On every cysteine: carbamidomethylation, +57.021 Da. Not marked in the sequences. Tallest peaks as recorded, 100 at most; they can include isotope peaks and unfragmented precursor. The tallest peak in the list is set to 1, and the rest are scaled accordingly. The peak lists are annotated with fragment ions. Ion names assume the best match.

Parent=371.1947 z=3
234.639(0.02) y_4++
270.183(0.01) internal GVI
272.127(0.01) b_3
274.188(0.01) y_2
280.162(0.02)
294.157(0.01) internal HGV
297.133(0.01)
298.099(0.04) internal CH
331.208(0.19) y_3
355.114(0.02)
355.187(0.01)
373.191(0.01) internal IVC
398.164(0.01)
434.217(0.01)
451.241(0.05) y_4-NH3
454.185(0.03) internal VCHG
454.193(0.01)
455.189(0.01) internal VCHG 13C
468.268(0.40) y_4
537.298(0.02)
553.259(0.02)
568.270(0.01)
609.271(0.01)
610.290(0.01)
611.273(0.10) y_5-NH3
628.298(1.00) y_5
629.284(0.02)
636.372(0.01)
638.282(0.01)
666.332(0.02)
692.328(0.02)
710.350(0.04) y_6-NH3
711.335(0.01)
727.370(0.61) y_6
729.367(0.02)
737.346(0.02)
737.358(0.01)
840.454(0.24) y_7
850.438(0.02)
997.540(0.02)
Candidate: DGVIVCHGVR [99%]
Modifications: only the fixed ones
Formula: C46H78N16O14S
Monoisotopic mass: 1110.5604 Da
Error: +1.7 ppm
Share of listed intensity explained: 89%
Bond coverage: 6 of 9

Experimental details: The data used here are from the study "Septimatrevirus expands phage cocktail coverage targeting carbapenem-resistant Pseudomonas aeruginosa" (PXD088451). The proteins underwent trypsin digestion. Instrument: timsTOF HT.